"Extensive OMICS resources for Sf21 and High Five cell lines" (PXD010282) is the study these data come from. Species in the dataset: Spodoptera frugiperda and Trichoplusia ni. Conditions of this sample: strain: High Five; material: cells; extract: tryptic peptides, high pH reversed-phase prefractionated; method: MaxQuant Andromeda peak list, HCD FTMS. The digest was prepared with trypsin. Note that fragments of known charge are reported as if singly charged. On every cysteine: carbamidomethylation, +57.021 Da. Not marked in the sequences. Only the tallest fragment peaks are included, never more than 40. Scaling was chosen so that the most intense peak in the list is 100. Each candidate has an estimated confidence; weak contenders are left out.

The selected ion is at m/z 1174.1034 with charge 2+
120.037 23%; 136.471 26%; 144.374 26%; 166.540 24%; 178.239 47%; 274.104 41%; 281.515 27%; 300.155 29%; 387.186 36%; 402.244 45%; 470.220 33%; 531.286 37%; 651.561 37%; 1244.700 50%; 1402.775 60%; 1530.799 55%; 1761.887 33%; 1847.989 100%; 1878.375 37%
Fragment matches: 274.104 = b3 | 300.155 = int(GEL) | 387.186 = b4 | 402.244 = y3 | 531.286 = y4 | 1244.700 = y11 | 1402.775 = y13 | 1530.799 = y14
Assignment: SGELLSTEQSATAESVLLEQVR [0.90]
PTMs: none
Formula: C98H167N27O39
Monoisotopic mass: 2346.1914 Da
Error: +0.3 ppm
Matched intensity: 46%
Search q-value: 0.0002